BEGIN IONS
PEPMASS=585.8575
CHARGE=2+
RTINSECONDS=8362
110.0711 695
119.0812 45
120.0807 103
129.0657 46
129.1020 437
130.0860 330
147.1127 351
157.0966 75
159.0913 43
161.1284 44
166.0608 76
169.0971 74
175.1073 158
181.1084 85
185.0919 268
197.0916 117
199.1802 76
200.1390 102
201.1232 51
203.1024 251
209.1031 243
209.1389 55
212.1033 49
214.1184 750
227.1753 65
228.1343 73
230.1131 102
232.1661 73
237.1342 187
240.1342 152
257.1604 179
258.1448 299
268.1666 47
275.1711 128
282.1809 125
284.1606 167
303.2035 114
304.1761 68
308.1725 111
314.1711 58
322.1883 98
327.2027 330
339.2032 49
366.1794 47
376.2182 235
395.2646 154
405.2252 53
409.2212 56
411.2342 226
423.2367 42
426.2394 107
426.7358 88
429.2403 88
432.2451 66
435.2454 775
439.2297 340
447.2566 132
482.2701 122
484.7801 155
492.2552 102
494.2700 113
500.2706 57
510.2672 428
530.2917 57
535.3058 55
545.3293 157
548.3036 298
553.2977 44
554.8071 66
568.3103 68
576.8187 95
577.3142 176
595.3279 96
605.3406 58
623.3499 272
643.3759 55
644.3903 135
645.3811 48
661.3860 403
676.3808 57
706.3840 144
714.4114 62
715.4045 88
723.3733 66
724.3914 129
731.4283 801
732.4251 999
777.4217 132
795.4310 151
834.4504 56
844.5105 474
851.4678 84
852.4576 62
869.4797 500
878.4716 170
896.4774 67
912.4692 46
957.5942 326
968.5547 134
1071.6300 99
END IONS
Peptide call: no confident match
Observed mass: 1169.700 Da

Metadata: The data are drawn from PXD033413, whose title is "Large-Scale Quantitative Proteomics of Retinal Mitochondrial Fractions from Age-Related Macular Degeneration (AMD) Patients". Source organism: Homo sapiens. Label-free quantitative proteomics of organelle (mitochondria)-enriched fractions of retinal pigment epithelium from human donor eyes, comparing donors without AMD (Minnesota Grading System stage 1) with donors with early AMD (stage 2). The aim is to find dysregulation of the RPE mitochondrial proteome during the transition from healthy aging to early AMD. The peptides come from proteins digested with trypsin. Acquisition was done on Orbitrap Fusion Lumos.